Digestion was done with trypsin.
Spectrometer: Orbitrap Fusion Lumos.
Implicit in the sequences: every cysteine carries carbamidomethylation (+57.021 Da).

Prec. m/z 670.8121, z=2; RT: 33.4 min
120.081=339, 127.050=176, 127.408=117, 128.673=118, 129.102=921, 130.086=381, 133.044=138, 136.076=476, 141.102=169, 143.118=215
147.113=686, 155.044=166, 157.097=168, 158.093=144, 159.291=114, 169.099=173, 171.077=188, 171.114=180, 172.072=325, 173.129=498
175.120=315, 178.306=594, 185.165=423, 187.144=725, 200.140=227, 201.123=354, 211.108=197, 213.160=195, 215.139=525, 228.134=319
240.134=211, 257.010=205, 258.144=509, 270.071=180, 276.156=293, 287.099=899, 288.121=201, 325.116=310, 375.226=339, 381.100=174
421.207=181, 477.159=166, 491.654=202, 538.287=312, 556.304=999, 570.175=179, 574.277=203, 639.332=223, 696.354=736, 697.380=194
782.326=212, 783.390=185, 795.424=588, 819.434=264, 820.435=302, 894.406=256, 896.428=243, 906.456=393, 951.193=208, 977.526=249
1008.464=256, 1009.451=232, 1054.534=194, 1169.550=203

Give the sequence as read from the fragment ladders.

Neutral mass 1339.610 Da (precursor m/z 670.8121, 2+).

Reading the y ions from the C-terminus, with water plus a proton (19.018) as the start:
y1 147.113: +128.095 = K
y2 276.156: +129.043 = E
y3 375.226: +99.070 = V
y4 538.287: +163.061 = Y
y5 639.332: +101.045 = T
y6 696.354: +57.022 = G
y7 795.424: +99.070 = V
y9 1054.534: +259.110 = possibly C(+57.02) + V, or M + Q (order not shown)
y10 1169.550: +115.016 = D
How far from the last y ion to MH+? 171.07 = possibly G + N (order not shown)

With a proton (1.007) as the starting point, the b ladder from the N-terminus reads:
b2 172.072: +171.065 = possibly G + N (order not shown)
b3 287.099: +115.027 = D

From these steps alone: [171.065]D[259.110]VGTYVEK.

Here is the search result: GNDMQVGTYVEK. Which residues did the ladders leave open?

171.065: GN, 171.064 by calculation
259.110: MQ, 259.099 by calculation
The whole peptide comes to 1339.608 Da, against 1339.610 measured.

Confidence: 0.99
Peak labels: 129.102 = y1-18, 130.086 = y1-17, 136.076 = imm(Y), 147.113 = y1, 155.044 = b2-17, 172.072 = b2, 258.144 = y2-18, 270.071 = b3-17, 276.156 = y2, 287.099 = b3, 375.226 = y3, 421.207 = internal VGTY, 538.287 = y4, 639.332 = y5, 696.354 = y6, 795.424 = y7, 906.456 = y8-17, 1054.534 = y9, 1169.550 = y10